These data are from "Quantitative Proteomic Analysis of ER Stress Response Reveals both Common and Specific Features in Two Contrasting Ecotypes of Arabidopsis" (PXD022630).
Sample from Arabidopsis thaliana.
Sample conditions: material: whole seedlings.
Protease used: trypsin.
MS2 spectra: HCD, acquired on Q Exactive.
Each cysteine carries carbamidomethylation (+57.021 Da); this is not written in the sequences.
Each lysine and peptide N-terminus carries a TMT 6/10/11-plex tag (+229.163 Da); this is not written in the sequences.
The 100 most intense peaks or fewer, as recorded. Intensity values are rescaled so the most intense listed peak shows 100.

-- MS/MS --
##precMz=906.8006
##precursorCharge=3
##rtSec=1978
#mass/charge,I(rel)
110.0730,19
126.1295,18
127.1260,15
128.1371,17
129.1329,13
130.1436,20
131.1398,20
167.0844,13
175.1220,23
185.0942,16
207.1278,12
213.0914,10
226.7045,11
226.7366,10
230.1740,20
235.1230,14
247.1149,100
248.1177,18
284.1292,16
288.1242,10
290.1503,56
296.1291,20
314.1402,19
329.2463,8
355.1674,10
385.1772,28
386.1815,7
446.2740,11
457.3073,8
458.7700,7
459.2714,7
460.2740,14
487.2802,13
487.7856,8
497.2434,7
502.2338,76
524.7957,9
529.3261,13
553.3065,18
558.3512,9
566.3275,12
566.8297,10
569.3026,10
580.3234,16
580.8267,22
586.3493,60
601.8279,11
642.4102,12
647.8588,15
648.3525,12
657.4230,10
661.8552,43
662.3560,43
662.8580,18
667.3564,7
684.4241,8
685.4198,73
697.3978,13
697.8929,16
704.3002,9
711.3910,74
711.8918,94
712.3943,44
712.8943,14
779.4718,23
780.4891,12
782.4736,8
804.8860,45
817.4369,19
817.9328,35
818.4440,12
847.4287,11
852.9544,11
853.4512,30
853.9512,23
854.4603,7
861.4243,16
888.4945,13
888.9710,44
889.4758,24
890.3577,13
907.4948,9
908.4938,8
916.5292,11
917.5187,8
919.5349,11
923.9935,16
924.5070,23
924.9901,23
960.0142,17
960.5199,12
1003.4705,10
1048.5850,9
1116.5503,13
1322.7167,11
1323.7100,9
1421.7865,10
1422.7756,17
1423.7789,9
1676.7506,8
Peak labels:
  247.1149 y2 +PM
  529.3261 b3 +AVE
  642.4102 b4 +I
  779.4718 b5 +H
  916.5292 b6 +H
  458.7700 b6++
  487.2802 b7++ +G
  580.3234 b8++ +W
  1322.7167 b9 +Y
  661.8552 b9++
  1421.7865 b10 +V
  711.3910 b10++
  817.4369 b12++ +PD
  852.9544 b13++ +A
  923.9935 b15++ +AA
  284.1292 int. PDA
  288.1242 int. SEA
  296.1291 int. PSE-H2O
  314.1402 int. PSE
  355.1674 int. PDAA
  385.1772 int. APSE
  497.2434 int. PDAAAA
  110.0730 imm. H
  230.1740 whole tag
  126.1295 reporter ion
  127.1260 reporter ion
  128.1371 reporter ion
  129.1329 reporter ion
  130.1436 reporter ion
  131.1398 reporter ion
  248.1177 y2 isotope
  386.1815 int. APSE isotope
  459.2714 b6++ isotope
  487.7856 b7++ isotope
  580.8267 b8++ isotope
  662.3560 b9++ isotope
  662.8580 b9++ 2nd isotope
  711.8918 b10++ isotope
  712.3943 b10++ 2nd isotope
  712.8943 b10++ 3rd isotope
  817.9328 b12++ isotope
  818.4440 b12++ 2nd isotope
  917.5187 b6 isotope
  924.5070 b15++ isotope
  1323.7100 b9 isotope
  1422.7756 b10 isotope
  1423.7789 b10 2nd isotope
Peptide: AVEIHHGWYVPDAAAAAPSEAVPM 0.99
PTMs: only the fixed ones; Theoretical neutral mass: 2717.3475 Da; Error: +11.9 ppm; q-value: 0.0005; Measured neutral mass: 2717.380 Da